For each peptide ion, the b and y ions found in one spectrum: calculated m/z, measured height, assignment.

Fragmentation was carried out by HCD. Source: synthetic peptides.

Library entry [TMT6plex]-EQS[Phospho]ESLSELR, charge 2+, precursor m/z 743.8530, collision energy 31
<pre>
175.119; 580 "y1"
288.203; 1000 "y2"
359.213; 410 "b1"
417.246; 50 "y3"
487.271; 220 "b2"
504.278; 120 "y4"
617.362; 70 "y5"
783.312; 20 "b4"
833.436; 150 "y7"
870.344; 20 "b5"
1199.503; 30 "b8"
1312.587; 10 "b9"
</pre>

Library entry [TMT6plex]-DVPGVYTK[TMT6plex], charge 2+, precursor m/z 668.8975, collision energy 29
<pre>
345.197; 380 "b1"
376.276; 90 "y1"
444.266; 870 "b2"
447.268; 40 "y6(2+)"
477.323; 100 "y2"
496.803; 40 "y7(2+)"
541.318; 40 "b3"
598.340; 30 "b4"
640.387; 180 "y3"
697.408; 130 "b5"
739.455; 30 "y4"
796.477; 60 "y5"
860.472; 50 "b6"
893.529; 1000 "y6"
961.519; 40 "b7"
992.598; 170 "y7"
</pre>

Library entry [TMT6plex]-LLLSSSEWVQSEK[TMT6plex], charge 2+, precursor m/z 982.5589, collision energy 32
<pre>
343.254; 990 "b1"
376.276; 670 "y1"
456.338; 1000 "b2"
505.318; 220 "y2"
569.422; 800 "b3"
592.350; 590 "y3"
656.454; 400 "b4"
720.409; 650 "y4"
743.486; 230 "b5"
819.477; 390 "y5"
830.518; 160 "b6"
959.561; 590 "b7"
1005.557; 370 "y6"
1134.599; 140 "y7"
1145.640; 350 "b8"
1221.631; 220 "y8"
1244.709; 360 "b9"
1308.663; 290 "y9"
1372.767; 180 "b10"
1395.695; 540 "y10"
1459.799; 60 "b11"
1508.779; 330 "y11"
1588.842; 110 "b12"
1621.864; 240 "y12"
</pre>

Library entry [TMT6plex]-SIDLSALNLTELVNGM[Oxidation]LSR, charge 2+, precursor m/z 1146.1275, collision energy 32
<pre>
175.119; 133 "y1"
317.202; 233 "b1"
375.235; 33 "y3"
430.286; 167 "b2"
545.313; 1000 "b3"
658.397; 267 "b4"
693.335; 33 "y6"
745.429; 300 "b5"
816.466; 333 "b6"
905.487; 67 "y8"
929.551; 267 "b7"
1043.593; 233 "b8"
1135.578; 67 "y10"
1156.677; 133 "b9"
1257.725; 67 "b10"
1362.705; 67 "y12"
1386.768; 133 "b11"
1475.789; 33 "y13"
1499.852; 67 "b12"
1546.826; 33 "y14"
1598.920; 67 "b13"
1633.858; 33 "y15"
1746.942; 33 "y16"
</pre>

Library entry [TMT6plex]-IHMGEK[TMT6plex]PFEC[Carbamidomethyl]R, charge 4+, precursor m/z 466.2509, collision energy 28
<pre>
175.119; 20 "y1"
240.660; 330 "b2(2+)"
306.180; 70 "b3(2+)"
334.691; 150 "b4(2+)"
335.150; 160 "y2"
343.254; 260 "b1"
354.660; 270 "y5(2+)"
385.563; 470 "b6(3+)"
399.212; 180 "b5(2+)"
417.914; 30 "b7(3+)"
461.563; 40 "y9(3+)"
464.192; 70 "y3"
466.937; 40 "b8(3+)"
480.313; 750 "b2"
507.250; 30 "y10(3+)"
509.951; 60 "b9(3+)"
533.289; 220 "y6(2+)"
563.295; 10 "b10(3+)"
577.841; 250 "b6(2+)"
597.811; 150 "y7(2+)"
611.261; 100 "y4"
626.321; 1000 "y8(2+)"
691.842; 380 "y9(2+)"
708.313; 440 "y5"
797.418; 20 "b5"
</pre>